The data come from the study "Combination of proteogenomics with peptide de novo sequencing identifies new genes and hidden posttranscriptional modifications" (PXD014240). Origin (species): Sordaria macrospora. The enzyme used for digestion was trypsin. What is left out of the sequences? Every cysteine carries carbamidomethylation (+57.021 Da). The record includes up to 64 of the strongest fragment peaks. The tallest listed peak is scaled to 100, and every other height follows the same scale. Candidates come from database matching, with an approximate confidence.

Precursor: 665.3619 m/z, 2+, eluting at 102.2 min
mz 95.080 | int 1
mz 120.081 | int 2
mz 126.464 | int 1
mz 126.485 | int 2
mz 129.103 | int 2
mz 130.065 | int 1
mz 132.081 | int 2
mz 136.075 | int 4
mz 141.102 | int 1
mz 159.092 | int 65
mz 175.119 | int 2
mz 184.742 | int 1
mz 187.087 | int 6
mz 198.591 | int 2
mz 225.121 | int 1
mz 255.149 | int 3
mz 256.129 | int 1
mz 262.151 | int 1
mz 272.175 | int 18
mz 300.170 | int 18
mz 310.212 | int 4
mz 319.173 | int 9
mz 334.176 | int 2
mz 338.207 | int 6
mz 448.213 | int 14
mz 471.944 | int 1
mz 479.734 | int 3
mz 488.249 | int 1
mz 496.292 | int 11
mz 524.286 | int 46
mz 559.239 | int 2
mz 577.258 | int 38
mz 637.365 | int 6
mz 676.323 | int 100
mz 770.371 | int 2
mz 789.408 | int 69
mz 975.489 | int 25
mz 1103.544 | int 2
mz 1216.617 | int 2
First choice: QLIWIVEEGSR (confidence 0.99)
Calculated monoisotopic mass: 1328.7089 Da
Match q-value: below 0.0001
Protein match: AMP-dependent synthetase/ligase domain-containing protein (SMACR_03238, A0A8S8ZUA7)
Residues: 211-221
Taxon: Sordaria macrospora
Observed mass: 1328.709 Da
Residues whose order the peaks leave open: Q1-I3
Ions assigned: immonium W at 159.09 | y1 at 175.12 | b2-NH3 at 225.12 | y2 at 262.15 | internal IW-CO at 272.18 | internal IW at 300.17 | y3 at 319.17 | b3-NH3 at 338.21 | y4 at 448.21 | y8-NH3++ at 479.73 | y8++ at 488.25 | b4-NH3 at 524.29 | y5 at 577.26 | b5-NH3 at 637.37 | y6 at 676.32 | y7 at 789.41 | y8 at 975.49